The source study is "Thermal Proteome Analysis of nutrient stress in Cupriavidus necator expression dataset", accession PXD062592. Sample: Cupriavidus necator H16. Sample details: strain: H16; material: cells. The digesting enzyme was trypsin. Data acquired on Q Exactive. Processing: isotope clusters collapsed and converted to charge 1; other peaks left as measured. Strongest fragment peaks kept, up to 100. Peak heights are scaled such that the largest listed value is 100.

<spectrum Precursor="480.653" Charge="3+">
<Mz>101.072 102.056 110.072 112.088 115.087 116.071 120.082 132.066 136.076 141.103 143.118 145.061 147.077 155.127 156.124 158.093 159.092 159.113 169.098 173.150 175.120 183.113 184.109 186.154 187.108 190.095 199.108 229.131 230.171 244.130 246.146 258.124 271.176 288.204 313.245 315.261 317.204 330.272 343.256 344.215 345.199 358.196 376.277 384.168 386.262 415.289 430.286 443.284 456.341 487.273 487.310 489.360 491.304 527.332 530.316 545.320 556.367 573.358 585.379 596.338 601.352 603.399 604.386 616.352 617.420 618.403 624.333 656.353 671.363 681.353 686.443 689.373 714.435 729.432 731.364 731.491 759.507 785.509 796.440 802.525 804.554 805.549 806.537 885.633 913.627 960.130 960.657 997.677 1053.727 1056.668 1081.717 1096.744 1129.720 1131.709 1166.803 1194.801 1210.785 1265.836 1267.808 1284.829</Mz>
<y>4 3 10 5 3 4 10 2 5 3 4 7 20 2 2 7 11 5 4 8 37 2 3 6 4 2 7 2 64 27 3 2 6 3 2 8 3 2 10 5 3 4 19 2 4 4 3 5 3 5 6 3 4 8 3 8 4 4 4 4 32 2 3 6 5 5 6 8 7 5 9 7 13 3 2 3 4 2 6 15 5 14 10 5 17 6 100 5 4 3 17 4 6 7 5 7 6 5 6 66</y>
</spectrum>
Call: (+229.16)-NVLK(+229.16)PALAR
Posterior probability: 85%
Next best: something unlisted [15%]
PTMs: a TMT 6/10/11-plex tag on the N-terminus and a TMT 6/10/11-plex tag on K4; Elemental formula: C60[13C]8H120N16[15N]2O15; Calculated mass: 1438.9390 Da; Matched intensity: 24%; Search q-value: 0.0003; From protein: ATP-dependent Clp protease ATP-binding subunit (clpC2, Q0K1F3); Observed mass: 1438.937 Da; Cleavage: one end was not made by the enzyme; Residues whose order the peaks leave open: P5-A6
Assignments:
230.171  tag ion
175.120  y1
913.627  b4
1081.717  b6
527.332  y5
158.093  y1-17
1194.801  b7
443.284  b2
997.677  y7
344.215  b1
1265.836  b8
1166.803  a7
112.088  Imm-R-17
885.633  a4
1053.727  a6
1096.744  y8
415.289  a2
556.367  b3
229.131  y2-17